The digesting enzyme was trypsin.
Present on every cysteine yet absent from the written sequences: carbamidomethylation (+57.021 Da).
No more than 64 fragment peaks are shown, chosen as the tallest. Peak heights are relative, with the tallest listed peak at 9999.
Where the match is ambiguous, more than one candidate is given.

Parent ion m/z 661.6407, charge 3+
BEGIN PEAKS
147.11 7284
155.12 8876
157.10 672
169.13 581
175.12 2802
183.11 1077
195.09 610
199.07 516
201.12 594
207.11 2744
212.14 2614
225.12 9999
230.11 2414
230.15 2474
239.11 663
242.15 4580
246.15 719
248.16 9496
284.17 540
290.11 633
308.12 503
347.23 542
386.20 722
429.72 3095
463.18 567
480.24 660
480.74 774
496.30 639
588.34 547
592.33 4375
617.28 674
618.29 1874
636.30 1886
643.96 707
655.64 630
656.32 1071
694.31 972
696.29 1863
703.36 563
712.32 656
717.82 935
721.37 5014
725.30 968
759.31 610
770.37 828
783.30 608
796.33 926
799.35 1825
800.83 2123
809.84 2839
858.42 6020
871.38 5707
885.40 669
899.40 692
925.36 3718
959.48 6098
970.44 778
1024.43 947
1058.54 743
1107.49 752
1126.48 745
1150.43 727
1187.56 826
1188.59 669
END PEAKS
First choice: [+26.0157]-SKGSYSCEVTHEGSTVTK
Estimated confidence: likely
Observed mass: 1981.900 Da
Interpreted peaks: 147.11 y1; 248.16 y2; 347.23 y3; 592.33 y6; 721.37 y7; 858.42 y8; 429.72 y8^2; 959.48 y9; 480.24 y9^2; 1058.54 y10; 1187.56 y11; 717.82 y13^2; 799.35 y14^2; 871.38 y16^2; 242.15 b2; 386.20 b4; 636.30 b6; 796.33 b7; 925.36 b8; 463.18 b8^2; 1024.43 b9; 696.29 b12^2; 230.15 y2-H2O; 703.36 y7-H2O; 225.12 b2-NH3; 618.29 b6-H2O; 1107.49 b10-H2O; 759.31 b14-H2O^2; 809.84 b15-H2O^2; 655.64 prec-H2O^3; 183.11 int VT-H2O; 201.12 int VT; 239.11 int TH; 290.11 int GSY-H2O; 308.12 int GSY; 480.74 y9^2 iso1